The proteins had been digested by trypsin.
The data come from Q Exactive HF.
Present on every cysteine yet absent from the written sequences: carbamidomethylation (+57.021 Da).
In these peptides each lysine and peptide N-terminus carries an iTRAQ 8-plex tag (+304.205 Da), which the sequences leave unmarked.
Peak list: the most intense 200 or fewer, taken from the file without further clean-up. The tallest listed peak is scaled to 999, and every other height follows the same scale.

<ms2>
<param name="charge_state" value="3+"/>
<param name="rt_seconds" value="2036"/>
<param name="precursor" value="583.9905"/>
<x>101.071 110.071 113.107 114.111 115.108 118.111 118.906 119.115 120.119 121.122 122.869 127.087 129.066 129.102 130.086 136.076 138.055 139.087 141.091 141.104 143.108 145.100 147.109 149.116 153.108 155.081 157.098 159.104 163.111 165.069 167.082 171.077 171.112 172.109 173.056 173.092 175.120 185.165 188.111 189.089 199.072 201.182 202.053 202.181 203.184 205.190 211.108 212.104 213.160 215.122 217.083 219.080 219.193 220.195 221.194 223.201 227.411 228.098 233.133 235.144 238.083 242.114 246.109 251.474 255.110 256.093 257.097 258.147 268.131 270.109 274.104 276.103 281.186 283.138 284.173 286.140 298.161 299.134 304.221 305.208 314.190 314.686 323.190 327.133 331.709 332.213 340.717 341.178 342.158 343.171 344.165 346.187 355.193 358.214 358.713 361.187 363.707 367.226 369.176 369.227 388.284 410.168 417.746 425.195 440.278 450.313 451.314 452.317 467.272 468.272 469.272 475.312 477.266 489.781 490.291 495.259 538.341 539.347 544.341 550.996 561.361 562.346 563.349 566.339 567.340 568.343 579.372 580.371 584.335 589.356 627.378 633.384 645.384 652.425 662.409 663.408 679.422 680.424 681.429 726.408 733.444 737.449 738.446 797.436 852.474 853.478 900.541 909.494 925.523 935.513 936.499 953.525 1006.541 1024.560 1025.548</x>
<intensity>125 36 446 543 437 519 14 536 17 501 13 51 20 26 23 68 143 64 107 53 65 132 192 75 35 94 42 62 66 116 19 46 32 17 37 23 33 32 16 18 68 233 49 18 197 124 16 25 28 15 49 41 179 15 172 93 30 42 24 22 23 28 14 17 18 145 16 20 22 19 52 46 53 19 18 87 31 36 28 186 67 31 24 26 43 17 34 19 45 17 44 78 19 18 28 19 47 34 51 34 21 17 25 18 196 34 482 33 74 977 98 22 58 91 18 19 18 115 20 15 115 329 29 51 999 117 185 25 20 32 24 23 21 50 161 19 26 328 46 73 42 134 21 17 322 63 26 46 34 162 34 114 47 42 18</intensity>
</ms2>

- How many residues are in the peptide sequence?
  Length: 10 residues.

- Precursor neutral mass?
  1748.950 Da [(m/z − 1.00728) × 3].

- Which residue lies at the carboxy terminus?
  Lysine, K.

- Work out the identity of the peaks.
  101.071 (immonium Q), 113.107 (reporter ion), 114.111 (reporter ion), 115.108 (reporter ion), 118.111 (reporter ion), 119.115 (reporter ion), 120.119 (reporter ion), 121.122 (reporter ion), 136.076 (immonium Y), 155.081 (int TA-H2O), 171.112 (int LG), 173.056 (int GD), 173.092 (int TA), 185.165 (int VL-CO), 199.072 (int DT-H2O), 213.160 (int VL), 217.083 (int DT), 219.080 (int AM[Oxidation]), 256.093 (int GDT-H2O), 257.097 (int GDT-H2O M+1), 274.104 (int GDT), 286.140 (int LGD), 305.208 (whole tag), 331.709 (y3-CH4SO 2+), 332.213 (y3-CH4SO 2+ M+1), 355.193 (y3-NH3 2+), 363.707 (y3 2+), 440.278 (a1), 451.314 (y1), 452.317 (y1 M+1), 468.272 (b1), 469.272 (b1 M+1), 539.347 (a2), 561.361 (y2-H2O), 562.346 (y2-NH3), 563.349 (y2-NH3 M+1), 567.340 (b2), 568.343 (b2 M+1), 579.372 (y2), 580.371 (y2 M+1), 652.425 (a3), 662.409 (b3-H2O), 663.408 (b3-H2O M+1), 680.424 (b3), 681.429 (b3 M+1), 726.408 (y3), 733.444 (y4-CH4SO), 737.449 (b4), 738.446 (b4 M+1), 797.436 (y4), 852.474 (b5), 853.478 (b5 M+1), 925.523 (a6), 935.513 (b6-H2O), 953.525 (b6), 1006.541 (b7-H2O), 1024.560 (b7)

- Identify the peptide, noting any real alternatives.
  {"YVLGDTAM[Oxidation]QK": 0.99}

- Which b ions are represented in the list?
  b1, b2, b3, b4, b5, b6 and b7.

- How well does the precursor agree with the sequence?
  The deviation from the calculated m/z of 583.9937 is -5.5 ppm.

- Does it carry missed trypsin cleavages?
  The peptide contains none.

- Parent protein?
  Ubiquitin-like modifier-activating enzyme 6 (UBA6, A0A452F3E6), residues 49 to 58 (not unique: other genes encoding it, 1).